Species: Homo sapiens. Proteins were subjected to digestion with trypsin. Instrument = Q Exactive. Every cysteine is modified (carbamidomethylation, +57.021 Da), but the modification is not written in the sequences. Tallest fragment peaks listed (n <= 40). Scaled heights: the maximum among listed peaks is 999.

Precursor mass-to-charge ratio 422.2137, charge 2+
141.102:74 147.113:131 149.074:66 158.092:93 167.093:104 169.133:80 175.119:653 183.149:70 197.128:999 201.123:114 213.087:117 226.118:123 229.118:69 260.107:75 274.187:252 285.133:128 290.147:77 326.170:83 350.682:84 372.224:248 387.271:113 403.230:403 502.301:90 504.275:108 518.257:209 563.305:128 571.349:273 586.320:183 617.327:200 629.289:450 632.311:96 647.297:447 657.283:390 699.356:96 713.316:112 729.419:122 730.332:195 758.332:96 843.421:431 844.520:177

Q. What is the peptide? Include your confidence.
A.
1) DLPDEVR: confident

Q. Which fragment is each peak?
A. 158.09: y1-NH3; 175.12: y1; 201.12: a2; 229.12: b2; 274.19: y2; 326.17: b3; 403.23: y3; 518.26: y4; 843.42: precursor

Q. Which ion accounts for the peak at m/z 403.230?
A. The ion at m/z 403.230 is y3, corresponding to the last 3 residues (EVR), charge 1+.